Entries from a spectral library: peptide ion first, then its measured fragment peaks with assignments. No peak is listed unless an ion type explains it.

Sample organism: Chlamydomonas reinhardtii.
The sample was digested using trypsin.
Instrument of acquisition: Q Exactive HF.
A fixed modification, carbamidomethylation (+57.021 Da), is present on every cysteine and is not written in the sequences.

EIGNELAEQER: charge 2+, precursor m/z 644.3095
1045.493 : 100 "y9+"
632.305 : 53 "y5+"
745.387 : 49 "y6+"
561.261 : 17 "y4+"
874.428 : 14 "y7+"
215.140 : 10 "a2+"
525.233 : 9 "b5-H2O+"
432.222 : 8 "y3+"
175.119 : 7 "y1+"
226.083 : 4 "int. NE-H2O"
172.072 : 2 "int. GN"
244.093 : 1 "int. NE"
Probability correct: 0.99

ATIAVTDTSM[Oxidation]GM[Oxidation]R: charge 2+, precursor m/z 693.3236
866.368 : 100 "y8-CH4SO+"
965.439 : 56 "y9-CH4SO+"
1036.472 : 50 "y10-CH4SO+"
930.364 : 47 "y8+"
1100.469 : 20 "y10+"
1029.431 : 20 "y9+"
268.166 : 19 "b3-H2O+"
765.322 : 19 "y7-CH4SO+"
650.294 : 19 "y6-CH4SO+"
829.323 : 15 "y7+"
357.213 : 14 "b4+"
714.292 : 12 "y6+"
286.176 : 10 "b3+"
613.243 : 6 "y5+"
913.333 : 4 "y8-NH3+"
329.219 : 3 "a4+"
173.093 : 3 "b2+"
339.204 : 2 "b4-H2O+"
175.120 : 1 "y1+"
526.213 : 1 "y4+"
Probability correct: 0.99